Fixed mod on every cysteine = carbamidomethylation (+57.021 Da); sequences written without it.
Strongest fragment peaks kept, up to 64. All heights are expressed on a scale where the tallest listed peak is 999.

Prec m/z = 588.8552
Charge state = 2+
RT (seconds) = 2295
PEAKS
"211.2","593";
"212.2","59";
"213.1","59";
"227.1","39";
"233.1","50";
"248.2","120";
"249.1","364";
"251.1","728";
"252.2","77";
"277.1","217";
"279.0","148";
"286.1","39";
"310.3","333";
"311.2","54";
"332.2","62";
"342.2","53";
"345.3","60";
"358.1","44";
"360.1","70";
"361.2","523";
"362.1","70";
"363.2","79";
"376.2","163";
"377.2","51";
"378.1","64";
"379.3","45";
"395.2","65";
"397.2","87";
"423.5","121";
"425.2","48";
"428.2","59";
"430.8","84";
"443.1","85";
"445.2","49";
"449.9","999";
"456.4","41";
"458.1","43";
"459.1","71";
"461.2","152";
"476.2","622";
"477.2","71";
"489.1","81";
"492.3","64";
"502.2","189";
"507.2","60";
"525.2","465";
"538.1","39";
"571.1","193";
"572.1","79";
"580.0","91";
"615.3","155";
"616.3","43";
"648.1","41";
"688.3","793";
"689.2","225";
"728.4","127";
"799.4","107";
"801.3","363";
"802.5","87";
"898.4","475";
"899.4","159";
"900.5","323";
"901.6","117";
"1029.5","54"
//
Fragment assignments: 332.2 [y3 +GKK]; 445.2 [y4 +L]; 502.2 [y5 +G]; 615.3 [y6 +L]; 728.4 [y7 +I]; 799.4 [y8 +A]; 900.5 [y9 +T]; 1029.5 [y10 +E]; 277.1 [b2 +FE]; 378.1 [b3 +T]; 428.2 [y4-NH3]; 360.1 [b3-H2O]; 249.1 [a2]; 580.0 [parent-H2O 2+]; 616.3 [y6 isotope]; 901.6 [y9 isotope]
Top candidate: FETAILGLGKK
Est. probability: 90%
Precursor mass error: +3.8 ppm; Intensity explained: 19%; Backbone bonds with an ion: 8 of 10; Source protein: 33 kDa chaperonin (hslO, P37565); Protein's organism: Bacillus subtilis

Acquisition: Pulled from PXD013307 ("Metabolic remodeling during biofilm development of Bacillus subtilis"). Species: Bacillus subtilis subsp. subtilis NCIB 3610 = ATCC 6051 = DSM 10. Conditions of this sample: strain: NCIB 3610; material: pellicle biofilm cells; time: 32 h. Proteolytic enzyme: trypsin. Fragmentation by HCD. Fragment tolerance: 0.5 m/z.